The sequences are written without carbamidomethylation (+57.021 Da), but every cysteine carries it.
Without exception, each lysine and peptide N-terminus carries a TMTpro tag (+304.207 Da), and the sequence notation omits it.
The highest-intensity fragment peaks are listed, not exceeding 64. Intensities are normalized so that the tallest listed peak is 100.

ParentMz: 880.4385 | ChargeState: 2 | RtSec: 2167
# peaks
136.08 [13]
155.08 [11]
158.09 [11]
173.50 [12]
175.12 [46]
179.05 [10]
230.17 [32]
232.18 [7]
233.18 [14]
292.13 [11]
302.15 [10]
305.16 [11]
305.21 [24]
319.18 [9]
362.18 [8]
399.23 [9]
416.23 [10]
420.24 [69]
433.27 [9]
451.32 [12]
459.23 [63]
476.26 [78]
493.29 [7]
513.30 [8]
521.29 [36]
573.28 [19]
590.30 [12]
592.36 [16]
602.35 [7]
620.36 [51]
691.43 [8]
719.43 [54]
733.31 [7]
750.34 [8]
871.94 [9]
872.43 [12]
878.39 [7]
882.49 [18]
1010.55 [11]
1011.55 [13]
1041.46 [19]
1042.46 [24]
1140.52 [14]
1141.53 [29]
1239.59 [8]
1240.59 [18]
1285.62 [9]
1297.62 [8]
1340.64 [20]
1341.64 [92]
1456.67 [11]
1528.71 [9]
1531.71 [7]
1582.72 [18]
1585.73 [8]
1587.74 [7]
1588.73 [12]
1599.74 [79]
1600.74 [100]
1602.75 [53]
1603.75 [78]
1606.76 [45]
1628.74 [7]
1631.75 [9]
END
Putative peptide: DTVVYQCNPGFR
P(correct): 99%
Precursor mass error: -3.4 ppm; Intensity explained: 49%; Cleavages seen: 9 of 11
Fragment assignments: y4 at 476.26 | b1 at 420.24 | y4-NH3 at 459.23 | b4 at 719.43 | b3 at 620.36 | y1 at 175.12 | b2 at 521.29 | tag ion at 305.21 | y8 M+1 at 1042.46 | y11 at 1340.64 | y8 at 1041.46 | y5-NH3 at 573.28 | b5 at 882.49 | a3 at 592.36 | y9 at 1140.52 | b6 M+1 at 1011.55 | immonium Y at 136.08 | y5 at 590.30 | internal YQ at 292.13 | y1-NH3 at 158.09 | internal PG at 155.08 | y2-NH3 at 305.16 | b6 at 1010.55 | internal PGF at 302.15 | a4 at 691.43 | y10 at 1239.59 | y6 at 750.34 | y3-NH3 at 362.18 | a2 at 493.29 | y7 at 878.39 | b3-H2O at 602.35 | y6-NH3 at 733.31

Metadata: Material from Rattus norvegicus was analysed. Experimental condition: material: whole brain. enzyme=trypsin. The instrument in this experiment was Orbitrap Fusion; ions were fragmented by HCD.